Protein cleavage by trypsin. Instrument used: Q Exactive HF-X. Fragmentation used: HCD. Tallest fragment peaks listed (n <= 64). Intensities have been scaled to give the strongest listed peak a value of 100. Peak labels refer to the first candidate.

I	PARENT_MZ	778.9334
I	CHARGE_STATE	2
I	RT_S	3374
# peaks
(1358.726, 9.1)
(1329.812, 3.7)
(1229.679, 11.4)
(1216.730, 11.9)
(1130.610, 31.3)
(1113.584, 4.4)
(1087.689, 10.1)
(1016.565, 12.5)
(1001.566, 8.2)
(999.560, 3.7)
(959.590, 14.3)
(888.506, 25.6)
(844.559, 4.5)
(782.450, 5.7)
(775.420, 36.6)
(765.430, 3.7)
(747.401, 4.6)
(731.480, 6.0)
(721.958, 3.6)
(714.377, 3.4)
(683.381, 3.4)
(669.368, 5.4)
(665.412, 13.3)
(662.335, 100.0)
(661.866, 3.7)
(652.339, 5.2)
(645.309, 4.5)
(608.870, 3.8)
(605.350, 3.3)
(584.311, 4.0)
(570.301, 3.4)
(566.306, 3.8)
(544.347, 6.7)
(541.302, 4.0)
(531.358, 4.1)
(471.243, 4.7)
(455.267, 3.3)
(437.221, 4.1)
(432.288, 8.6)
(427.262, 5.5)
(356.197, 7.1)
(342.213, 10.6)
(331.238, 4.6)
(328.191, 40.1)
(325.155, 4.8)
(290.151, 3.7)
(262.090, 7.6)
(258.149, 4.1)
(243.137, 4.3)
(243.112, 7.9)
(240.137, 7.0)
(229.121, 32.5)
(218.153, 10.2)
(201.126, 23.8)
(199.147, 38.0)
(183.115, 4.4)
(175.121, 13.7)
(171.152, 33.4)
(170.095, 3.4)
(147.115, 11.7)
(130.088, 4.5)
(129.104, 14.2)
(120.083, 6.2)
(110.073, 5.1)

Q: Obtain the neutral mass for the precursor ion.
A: First m/z − 1.00728, then × 2: 1555.852 Da.

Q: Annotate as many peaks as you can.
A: 175.121 (y1); 290.151 (y2); 437.221 (y3); 662.335 (y5); 775.420 (y6); 888.506 (y7); 1016.565 (y8); 1130.610 (y9); 1229.679 (y10); 1358.726 (y11); 199.147 (b2); 328.191 (b3); 427.262 (b4); 541.302 (b5); 669.368 (b6); 782.450 (b7); 645.309 (y5-NH3); 1113.584 (y9-NH3); 652.339 (b6-NH3); 765.430 (b7-NH3); 171.152 (a2); 243.112 (int NQ); 356.197 (int NQL); 455.267 (int VNQL); 120.083 (Imm-F)

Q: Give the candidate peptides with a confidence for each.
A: VVEVNQLLPQFDR, almost certain, 99%
Likely co-fragmented peptide: DIIEKDLSIVTLAK/2 at m/z 779.47, with 147.115 (y1); 218.153 (y2); 229.121 (b2); 331.238 (y3); 432.288 (y4); 531.358 (y5); 714.377 (b6); 731.480 (y7); 844.559 (y8); 959.590 (y9); 1087.689 (y10); 1216.730 (y11); 1329.812 (y12)